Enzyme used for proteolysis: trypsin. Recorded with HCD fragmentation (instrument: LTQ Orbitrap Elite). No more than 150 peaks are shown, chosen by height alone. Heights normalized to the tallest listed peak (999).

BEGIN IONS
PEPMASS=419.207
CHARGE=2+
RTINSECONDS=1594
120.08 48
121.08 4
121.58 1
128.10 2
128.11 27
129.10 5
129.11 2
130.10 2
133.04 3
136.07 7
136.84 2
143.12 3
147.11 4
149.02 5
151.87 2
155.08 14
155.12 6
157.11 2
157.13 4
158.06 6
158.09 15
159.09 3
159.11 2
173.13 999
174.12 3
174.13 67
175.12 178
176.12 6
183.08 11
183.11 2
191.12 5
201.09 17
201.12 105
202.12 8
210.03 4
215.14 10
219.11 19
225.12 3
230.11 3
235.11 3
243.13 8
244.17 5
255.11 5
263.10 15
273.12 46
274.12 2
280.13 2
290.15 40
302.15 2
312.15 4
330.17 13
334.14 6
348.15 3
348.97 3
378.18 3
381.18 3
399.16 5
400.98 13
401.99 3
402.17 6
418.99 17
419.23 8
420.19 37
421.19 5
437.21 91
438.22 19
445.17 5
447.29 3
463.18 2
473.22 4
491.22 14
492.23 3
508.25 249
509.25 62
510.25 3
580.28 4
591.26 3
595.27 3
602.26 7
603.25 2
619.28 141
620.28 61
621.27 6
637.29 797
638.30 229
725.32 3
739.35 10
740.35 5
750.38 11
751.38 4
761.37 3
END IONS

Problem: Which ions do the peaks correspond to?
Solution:
175.12	y(1) +R
290.15	y(2) +D
437.21	y(3) +F
508.25	y(4) +A
637.29	y(5) +E
750.38	y(6) +I
201.12	b(2) +SI
157.11	y(1)-18
158.09	y(1)-17
273.12	y(2)-17
491.22	y(4)-17
619.28	y(5)-18
312.15	b(3)-18
173.13	a(2)
191.12	int AF-28
215.14	int IE-28
219.11	int AF
225.12	int IE-18
235.11	int FD-28
243.13	int IE
263.10	int FD
334.14	int AFD
348.15	int EAF
463.18	int EAFD
120.08	F immonium
129.11	R immonium
121.08	F immonium isotope
174.13	a(2) isotope
176.12	y(1) isotope
202.12	b(2) isotope
274.12	y(2)-17 isotope
438.22	y(3) isotope
492.23	y(4)-17 isotope
509.25	y(4) isotope
638.30	y(5) isotope
751.38	y(6) isotope

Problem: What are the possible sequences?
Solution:
#1 SIEAFDR | 99%

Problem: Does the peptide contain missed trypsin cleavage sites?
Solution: None.

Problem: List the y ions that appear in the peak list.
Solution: y1, y2, y3, y4, y5 and y6.

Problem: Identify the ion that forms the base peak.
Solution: Ion a(2) is the peak at m/z 173.13: the first 2 residues (SI), charge 1+, minus CO.

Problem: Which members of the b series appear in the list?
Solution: b2.